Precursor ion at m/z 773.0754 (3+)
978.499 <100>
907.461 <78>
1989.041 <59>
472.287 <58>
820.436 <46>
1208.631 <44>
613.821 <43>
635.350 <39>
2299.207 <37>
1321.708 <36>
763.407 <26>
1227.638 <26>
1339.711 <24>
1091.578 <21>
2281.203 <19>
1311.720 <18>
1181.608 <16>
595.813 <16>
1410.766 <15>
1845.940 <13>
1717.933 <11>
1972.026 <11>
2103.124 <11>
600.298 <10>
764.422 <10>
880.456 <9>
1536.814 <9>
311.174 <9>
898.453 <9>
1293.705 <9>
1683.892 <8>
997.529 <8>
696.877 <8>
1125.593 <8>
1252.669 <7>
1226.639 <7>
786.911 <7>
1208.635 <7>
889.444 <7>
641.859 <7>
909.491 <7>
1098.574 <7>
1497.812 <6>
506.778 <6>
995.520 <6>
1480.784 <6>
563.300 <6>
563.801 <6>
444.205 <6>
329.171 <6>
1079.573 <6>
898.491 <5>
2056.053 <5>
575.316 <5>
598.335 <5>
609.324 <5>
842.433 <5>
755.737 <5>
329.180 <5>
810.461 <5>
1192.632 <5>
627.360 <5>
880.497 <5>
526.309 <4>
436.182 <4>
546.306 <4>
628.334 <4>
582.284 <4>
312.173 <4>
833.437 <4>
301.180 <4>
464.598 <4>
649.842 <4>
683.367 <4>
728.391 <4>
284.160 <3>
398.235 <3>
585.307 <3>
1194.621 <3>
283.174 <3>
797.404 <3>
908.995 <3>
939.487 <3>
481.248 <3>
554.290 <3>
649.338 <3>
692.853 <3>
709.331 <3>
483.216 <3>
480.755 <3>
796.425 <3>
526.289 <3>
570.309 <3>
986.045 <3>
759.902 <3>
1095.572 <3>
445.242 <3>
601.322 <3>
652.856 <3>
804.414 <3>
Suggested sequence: GASIN(deam)GVKPTAQTIASGQYPLSR
P(correct): 98%
Mods: deamidation on N5
Theoretical neutral mass: 2316.2074 Da
Precursor error: -1.3 ppm
Share of listed intensity explained: 69%
Cleavages seen: 15 of 22
Source protein: Phosphate-binding protein (CCNA_01583, A0A0H3C9T4)
Residues: 257-279
Assigned peaks: 978.499 = y9 | 907.461 = y8 | 1989.041 = y19 | 472.287 = y4 | 820.436 = y7 | 1208.631 = b13-H2O | 613.821 = b13++ | 635.350 = y5 | 1321.708 = b14-H2O | 763.407 = y6 | 1339.711 = b14 | 1091.578 = y10 | 1311.720 = a14 | 1410.766 = b15 | 1845.940 = b19 | 1717.933 = y16 | 1972.026 = y19-NH3 | 600.298 = b7 | 1536.814 = b17-H2O | 311.174 = b4-H2O | 997.529 = b11 | 696.877 = b15-H2O++ | 1125.593 = b12 | 1226.639 = b13 | 786.911 = y15-NH3++ | 889.444 = y8-H2O | 909.491 = y17++ isotope | 1497.812 = b16 | 1480.784 = b16-NH3 | 563.300 = b12++ | 563.801 = b12++ isotope | 444.205 = b5 | 2056.053 = b21 | 329.180 = b4 | 1192.632 = y11 | 436.182 = SGQY internal | 546.306 = y10++ | 582.284 = b7-H2O | 833.437 = b18-NH3++ | 728.391 = b8 | 908.995 = y17++ | 481.248 = y9-NH3++ | 554.290 = b12-H2O++ | 483.216 = b6-H2O | 480.755 = y9-H2O++

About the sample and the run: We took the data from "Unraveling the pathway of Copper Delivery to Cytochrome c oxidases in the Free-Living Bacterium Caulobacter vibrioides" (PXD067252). Sample organism: Caulobacter vibrioides NA1000. Sample conditions: strain: NA1000; material: whole cells. Peptides were produced with trypsin as the protease. Tandem mass spectra were obtained on timsTOF Pro.